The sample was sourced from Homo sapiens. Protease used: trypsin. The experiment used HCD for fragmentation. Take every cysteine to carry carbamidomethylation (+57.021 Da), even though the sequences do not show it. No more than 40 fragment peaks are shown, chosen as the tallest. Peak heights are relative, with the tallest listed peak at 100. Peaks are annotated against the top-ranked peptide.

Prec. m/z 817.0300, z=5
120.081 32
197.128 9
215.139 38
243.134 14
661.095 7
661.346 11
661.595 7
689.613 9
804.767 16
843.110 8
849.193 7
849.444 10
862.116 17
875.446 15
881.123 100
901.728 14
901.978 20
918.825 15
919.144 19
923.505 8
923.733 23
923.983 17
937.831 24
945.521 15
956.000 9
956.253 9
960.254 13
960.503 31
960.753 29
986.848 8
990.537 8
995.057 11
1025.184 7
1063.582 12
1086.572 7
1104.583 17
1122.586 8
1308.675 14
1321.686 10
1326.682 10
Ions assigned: y(11) 1321.686, y(11)++ 661.346, y(15)++ 945.521, y(16)++ +V 995.057, y(17)++ +H 1063.582, y(20)+++ +GTQ 804.767, y(21)+++ +D 843.110, y(22)+++ +G 862.116, y(23)+++ +G 881.123, y(24)+++ +I 918.825, y(25)+++ +G 937.831, y(26)+++ +F 986.848, b(2) +EL 243.134, b(10) 1122.586, b(12) +FG 1326.682, b(9)-H2O 990.537, b(10)-H2O 1104.583, b(12)-H2O 1308.675, a(2) 215.139, F immonium 120.081
Peptide matches:
  ELFSPLHALNFGIGGDGTQHVLWRLENGELEHIRPK with an M+1 precursor, 90%
Elemental formula: C185H283N53O52; Monoisotopic mass: 4079.1130 Da; Intensity explained: 59%; Organism: Homo sapiens; Residues the ladder does not order: E1-L2, F3-N10, G17-Q19, L22-L25, E26-K36